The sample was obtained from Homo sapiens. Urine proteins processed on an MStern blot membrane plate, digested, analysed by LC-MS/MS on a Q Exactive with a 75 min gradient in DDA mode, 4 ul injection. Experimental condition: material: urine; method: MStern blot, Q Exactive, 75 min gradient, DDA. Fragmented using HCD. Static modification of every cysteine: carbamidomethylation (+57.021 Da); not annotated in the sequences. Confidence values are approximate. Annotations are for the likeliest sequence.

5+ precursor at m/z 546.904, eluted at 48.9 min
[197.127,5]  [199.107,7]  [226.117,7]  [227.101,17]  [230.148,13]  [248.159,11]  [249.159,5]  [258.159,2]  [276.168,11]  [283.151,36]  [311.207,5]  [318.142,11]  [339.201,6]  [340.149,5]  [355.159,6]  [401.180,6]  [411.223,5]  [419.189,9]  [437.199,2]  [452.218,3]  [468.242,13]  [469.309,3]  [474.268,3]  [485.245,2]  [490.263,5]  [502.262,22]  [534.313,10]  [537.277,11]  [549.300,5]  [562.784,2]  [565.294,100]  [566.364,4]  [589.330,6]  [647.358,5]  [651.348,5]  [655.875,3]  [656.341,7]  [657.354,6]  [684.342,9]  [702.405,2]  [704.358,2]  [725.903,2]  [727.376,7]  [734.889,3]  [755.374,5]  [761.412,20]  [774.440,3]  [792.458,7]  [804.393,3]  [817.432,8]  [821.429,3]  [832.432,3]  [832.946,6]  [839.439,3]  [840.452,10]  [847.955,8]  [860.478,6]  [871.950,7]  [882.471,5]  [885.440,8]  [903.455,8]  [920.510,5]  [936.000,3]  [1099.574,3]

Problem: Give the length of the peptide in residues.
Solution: Number of residues: 25.

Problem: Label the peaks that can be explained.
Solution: 248.159 (y(2) +TK), 411.223 (y(3) +Y), 468.242 (y(4) +G), 565.294 (y(5) +P), 283.151 (y(5)++), 761.412 (y(7) +PV), 860.478 (y(8) +V), 832.432 (y(15)++), 276.168 (b(2) +KF), 502.262 (b(4) +PE), 656.341 (b(6) +PG), 727.376 (b(7) +A), 840.452 (b(8) +I), 534.313 (b(10)++ +KV), 647.358 (b(12)++ +PE), 821.429 (b(15)++ +QGY), 871.950 (b(16)++ +T), 936.000 (b(17)++ +K), 657.354 (b(18)+++ +V), 230.148 (y(2)-H2O), 258.159 (b(2)-H2O), 474.268 (a(4)), 197.127 (int. VP), 199.107 (int. PE-CO), 226.117 (int. PGA), 227.101 (int. PE), 318.142 (int. PGY), 339.201 (int. PGAI), 355.159 (int. PEQ), 419.189 (int. PGYT), 566.364 (int. PGAIKV)

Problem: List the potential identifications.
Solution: KFPEPGAIKVPEQGYTKVPVPGYTK, 99%

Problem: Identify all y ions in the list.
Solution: y2, y3, y4, y5, y7, y8 and y15.

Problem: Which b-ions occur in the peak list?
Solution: b2, b4, b6, b7, b8, b10, b12, b15, b16, b17 and b18.

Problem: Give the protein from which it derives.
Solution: Small proline-rich protein 3 (SPRR3, Q9UBC9), residues 124 to 148.